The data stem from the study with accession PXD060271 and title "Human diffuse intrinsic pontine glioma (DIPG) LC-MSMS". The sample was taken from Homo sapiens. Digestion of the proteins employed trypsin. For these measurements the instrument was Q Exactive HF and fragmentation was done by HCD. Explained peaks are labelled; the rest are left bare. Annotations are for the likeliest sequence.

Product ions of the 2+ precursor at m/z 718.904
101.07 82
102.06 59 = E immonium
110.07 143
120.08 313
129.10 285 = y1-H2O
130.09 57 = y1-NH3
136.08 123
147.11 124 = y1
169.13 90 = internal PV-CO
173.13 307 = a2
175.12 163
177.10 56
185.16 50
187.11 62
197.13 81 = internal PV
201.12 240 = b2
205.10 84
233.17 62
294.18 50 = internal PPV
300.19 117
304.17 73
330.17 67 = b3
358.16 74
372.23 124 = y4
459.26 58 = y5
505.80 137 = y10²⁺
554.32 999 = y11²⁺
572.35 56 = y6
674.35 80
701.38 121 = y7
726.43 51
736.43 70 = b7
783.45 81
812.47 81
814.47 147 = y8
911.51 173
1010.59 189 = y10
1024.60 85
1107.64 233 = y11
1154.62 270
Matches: {"SLEPPVLELSPGAK": 0.99}
Intensity explained: 61%; Bonds covered: 9 of 13; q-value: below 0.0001; Protein: Lysine-specific demethylase 5A (KDM5A, P29375); Taxon: Homo sapiens